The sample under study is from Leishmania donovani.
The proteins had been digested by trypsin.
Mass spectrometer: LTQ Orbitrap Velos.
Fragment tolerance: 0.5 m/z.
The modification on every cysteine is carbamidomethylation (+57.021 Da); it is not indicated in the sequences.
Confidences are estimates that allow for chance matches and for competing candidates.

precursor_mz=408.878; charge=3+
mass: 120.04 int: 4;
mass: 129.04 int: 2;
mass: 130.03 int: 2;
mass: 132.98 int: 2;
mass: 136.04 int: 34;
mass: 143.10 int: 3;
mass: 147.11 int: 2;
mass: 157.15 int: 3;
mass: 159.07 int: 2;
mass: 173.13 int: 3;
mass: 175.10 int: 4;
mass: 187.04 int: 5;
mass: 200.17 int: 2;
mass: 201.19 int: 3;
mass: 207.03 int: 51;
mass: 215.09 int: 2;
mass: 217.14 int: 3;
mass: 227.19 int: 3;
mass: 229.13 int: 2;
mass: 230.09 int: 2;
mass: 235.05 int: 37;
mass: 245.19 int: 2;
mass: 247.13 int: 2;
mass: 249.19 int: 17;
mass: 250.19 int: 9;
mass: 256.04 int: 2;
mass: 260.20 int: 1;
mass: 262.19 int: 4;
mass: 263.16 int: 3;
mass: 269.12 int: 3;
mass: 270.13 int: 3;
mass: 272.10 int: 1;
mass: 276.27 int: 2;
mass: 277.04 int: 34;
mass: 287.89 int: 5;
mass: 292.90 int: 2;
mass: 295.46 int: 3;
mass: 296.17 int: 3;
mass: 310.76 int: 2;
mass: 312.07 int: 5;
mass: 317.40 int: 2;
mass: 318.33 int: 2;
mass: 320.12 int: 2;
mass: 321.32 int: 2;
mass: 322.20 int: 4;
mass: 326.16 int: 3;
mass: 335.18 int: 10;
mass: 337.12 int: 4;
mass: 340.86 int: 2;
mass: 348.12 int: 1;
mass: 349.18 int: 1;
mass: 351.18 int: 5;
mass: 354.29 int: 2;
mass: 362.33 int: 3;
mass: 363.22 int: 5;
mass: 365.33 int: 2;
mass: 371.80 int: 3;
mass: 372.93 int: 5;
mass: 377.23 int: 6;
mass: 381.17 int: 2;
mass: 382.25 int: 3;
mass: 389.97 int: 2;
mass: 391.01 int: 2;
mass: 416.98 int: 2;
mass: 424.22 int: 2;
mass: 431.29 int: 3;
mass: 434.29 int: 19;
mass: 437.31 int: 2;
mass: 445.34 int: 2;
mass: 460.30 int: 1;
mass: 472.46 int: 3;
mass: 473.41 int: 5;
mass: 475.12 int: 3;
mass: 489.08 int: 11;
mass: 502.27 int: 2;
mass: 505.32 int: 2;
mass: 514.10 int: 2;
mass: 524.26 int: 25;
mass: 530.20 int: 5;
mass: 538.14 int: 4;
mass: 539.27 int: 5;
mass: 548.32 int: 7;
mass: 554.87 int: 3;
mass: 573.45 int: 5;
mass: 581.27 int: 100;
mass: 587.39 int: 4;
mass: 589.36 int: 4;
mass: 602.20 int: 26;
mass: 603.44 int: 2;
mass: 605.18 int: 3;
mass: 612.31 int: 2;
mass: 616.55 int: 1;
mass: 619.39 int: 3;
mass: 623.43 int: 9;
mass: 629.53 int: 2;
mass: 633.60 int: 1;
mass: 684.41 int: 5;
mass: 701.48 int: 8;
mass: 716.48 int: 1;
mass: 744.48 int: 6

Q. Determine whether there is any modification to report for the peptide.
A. Nope.

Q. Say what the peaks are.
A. 377.23 (y3+), 524.26 (y4+), 623.43 (y5+), 269.12 (b2+), 489.08 (b4+), 602.20 (b5+), 701.48 (b6+), 120.04 (F immonium), 136.04 (Y immonium)

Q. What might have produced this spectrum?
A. HMYGIVFTEK 99%

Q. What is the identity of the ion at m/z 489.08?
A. You are looking at b4+ at m/z 489.08, which corresponds to the first 4 residues (HMYG), charge 1+.

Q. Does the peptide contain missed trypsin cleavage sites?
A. The peptide contains none.

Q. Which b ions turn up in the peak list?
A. b2, b4, b5 and b6.

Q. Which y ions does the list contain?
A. y3, y4 and y5.